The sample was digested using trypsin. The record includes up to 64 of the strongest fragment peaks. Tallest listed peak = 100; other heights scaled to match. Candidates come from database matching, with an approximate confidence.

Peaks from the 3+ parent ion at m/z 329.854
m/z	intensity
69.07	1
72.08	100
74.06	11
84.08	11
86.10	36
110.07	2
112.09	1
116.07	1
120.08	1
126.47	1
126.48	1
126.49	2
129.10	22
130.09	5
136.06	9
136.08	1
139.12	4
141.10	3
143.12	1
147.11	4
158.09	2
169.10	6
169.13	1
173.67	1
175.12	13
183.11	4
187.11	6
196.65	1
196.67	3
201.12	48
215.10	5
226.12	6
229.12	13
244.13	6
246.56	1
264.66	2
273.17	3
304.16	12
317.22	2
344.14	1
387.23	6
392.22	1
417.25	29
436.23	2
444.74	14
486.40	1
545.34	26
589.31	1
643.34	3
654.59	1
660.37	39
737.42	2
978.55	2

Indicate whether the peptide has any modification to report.
No, none.

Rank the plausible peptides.
VDLDKIER, probability 99%

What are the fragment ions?
72.08	immonium V
84.08	immonium K-NH3
86.10	immonium L/I
112.09	immonium R-NH3
158.09	y1-NH3
175.12	y1
187.11	a2
201.12	internal-DL-CO
215.10	b2
229.12	internal-DL
244.13	internal-DK
264.66	y4-NH3++
273.17	y4++
304.16	y2
344.14	internal-DLD
387.23	y6++
417.25	y3
436.23	y7-NH3++
444.74	y7++
545.34	y4
643.34	y5-NH3
660.37	y5

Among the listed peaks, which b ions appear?
b2.

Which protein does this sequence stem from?
Charged multivesicular body protein 5 (SMACR_06088, A0A8S8ZT05), residues 125 to 132.